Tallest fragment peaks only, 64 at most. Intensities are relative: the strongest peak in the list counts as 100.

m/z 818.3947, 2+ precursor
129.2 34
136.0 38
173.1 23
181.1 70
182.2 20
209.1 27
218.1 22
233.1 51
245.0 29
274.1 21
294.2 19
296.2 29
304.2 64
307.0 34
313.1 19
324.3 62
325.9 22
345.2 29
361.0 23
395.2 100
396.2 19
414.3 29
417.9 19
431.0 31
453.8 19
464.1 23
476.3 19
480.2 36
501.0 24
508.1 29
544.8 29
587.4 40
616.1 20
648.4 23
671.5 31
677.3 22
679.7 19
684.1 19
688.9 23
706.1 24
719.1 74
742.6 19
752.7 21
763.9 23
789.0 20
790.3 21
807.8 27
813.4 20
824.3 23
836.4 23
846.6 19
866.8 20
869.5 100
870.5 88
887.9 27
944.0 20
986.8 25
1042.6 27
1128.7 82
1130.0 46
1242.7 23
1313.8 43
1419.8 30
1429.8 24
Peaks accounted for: 274.1 y2 | 345.2 y3 | 869.5 y9 | 1128.7 y12 | 324.3 b2 | 395.2 b3 | 508.1 b4 | 296.2 a2 | 480.2 a4 | 836.4 a8 | 396.2 b3+i
Best hit: YC[Carbamidomethyl]AISGDPDAAVAAVR, 0.90
PTMs: carbamidomethylation on C2
Calculated monoisotopic mass: 1634.7723 Da
Precursor mass error: +1.6 ppm
Share of listed intensity explained: 26%
Cleavages seen: 6 of 15
Observed mass: 1634.775 Da
Stretches of unproven order: Y1-C2, S5-D7, P8-A13, V15-R16

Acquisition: Organism of origin: Methylorubrum extorquens PA1. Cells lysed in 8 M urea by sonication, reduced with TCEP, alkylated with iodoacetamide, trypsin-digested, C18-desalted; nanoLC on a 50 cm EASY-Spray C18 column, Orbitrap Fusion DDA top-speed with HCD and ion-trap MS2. Conditions of this sample: strain: PA1; material: bacterial cells; setting: in planta (Arabidopsis thaliana phyllosphere). The protease used was trypsin. MS instrument: Orbitrap Fusion | fragmentation: HCD. Fragment tolerance: 0.5 m/z.